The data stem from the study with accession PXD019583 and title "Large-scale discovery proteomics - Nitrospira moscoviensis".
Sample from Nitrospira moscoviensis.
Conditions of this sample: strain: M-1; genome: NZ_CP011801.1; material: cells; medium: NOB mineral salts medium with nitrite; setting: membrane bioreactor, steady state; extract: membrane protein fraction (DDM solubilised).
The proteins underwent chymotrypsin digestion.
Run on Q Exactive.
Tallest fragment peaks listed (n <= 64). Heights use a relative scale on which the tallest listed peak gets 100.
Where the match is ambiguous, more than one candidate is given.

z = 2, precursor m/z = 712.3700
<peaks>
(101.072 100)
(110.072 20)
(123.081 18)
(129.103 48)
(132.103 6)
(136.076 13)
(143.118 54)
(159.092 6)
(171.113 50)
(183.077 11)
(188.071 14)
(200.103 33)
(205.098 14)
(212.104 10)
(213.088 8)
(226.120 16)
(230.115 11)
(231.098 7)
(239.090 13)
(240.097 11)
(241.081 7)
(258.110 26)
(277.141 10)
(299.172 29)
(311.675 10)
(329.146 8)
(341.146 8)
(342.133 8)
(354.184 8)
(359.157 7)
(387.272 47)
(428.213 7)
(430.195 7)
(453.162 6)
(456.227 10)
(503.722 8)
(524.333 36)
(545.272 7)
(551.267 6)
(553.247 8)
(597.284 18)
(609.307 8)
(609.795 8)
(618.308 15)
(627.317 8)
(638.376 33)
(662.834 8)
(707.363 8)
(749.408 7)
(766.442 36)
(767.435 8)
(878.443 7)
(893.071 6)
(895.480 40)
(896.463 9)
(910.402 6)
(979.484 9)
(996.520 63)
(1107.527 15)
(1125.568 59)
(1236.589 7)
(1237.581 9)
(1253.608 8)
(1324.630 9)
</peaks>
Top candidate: VAQETEQNHRVI 99%
Chemical formula: C59H98N20O21; Calculated monoisotopic mass: 1422.7215 Da; Intensity explained: 70%; Bonds covered: 11 of 11; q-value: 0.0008; From protein: Uncharacterized protein (NITMOv2_4475, A0A0K2GIZ3); Measured neutral mass: 1422.725 Da; Peptide ends: one end was not made by the enzyme; Stretches of unproven order: none
Fragment ions:
* 101.072 = imm(Q)
* 110.072 = imm(H)
* 132.103 = y1
* 143.118 = a2
* 171.113 = b2
* 200.103 = AQ internal
* 213.088 = ET-H2O internal
* 230.115 = QE-CO internal
* 231.098 = ET internal
* 240.097 = QE-H2O internal
* 258.110 = QE internal
* 299.172 = b3
* 329.146 = AQE internal
* 341.146 = QET-H2O internal
* 359.157 = QET internal
* 387.272 = y3
* 428.213 = b4
* 430.195 = AQET internal
* 524.333 = y4
* 597.284 = b10++
* 618.308 = y10-H2O++
* 627.317 = y10++
* 638.376 = y5
* 662.834 = y11++
* 749.408 = y6-NH3
* 766.442 = y6
* 878.443 = y7-NH3
* 895.480 = y7
* 979.484 = y8-NH3
* 996.520 = y8
* 1125.568 = y9
* 1236.589 = y10-NH3
* 1253.608 = y10